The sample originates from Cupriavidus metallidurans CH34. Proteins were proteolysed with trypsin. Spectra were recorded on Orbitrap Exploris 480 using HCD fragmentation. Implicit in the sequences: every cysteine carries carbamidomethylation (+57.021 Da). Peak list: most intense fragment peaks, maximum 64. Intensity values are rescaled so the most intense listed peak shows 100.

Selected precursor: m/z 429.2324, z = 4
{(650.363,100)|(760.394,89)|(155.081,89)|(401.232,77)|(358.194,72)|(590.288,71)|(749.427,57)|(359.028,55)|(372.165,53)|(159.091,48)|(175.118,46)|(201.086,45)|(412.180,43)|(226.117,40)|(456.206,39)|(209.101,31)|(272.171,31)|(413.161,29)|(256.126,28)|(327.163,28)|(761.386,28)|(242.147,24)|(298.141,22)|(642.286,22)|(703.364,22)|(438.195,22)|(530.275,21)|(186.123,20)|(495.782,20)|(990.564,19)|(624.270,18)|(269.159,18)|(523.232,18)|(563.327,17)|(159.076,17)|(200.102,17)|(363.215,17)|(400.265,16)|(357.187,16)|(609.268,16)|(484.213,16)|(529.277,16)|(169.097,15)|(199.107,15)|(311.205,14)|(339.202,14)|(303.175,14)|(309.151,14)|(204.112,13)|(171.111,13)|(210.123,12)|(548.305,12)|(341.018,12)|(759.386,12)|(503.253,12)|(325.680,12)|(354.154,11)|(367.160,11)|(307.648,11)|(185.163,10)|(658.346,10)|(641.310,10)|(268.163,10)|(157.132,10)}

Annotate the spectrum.
y(1)	175.118
internal PGA	226.117
internal GAI	242.147
internal PGT	256.126
y(2)	272.171
y(5) 2+	325.680
internal TPGA	327.163
internal PGAI	339.202
b(3)-H2O	354.154
y(10) 3+	363.215
b(3)	372.165
y(3)	400.265
y(9) 2+	495.782
y(4)	563.327
b(6)-H2O	609.268
y(5)	650.363
y(6)	749.427
b(15)-H2O 2+	761.386
y(9)	990.564

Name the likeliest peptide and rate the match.
YAHPGTPGAIVSYKPR
Chance of being right: 0.99

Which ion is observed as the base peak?
m/z 650.363: y(5), the last 5 residues (SYKPR), charge 1+.

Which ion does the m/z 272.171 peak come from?
At m/z 272.171 the ion is y(2), which denotes the last 2 residues (PR), charge 1+.

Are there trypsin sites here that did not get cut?
Missed sites: 0.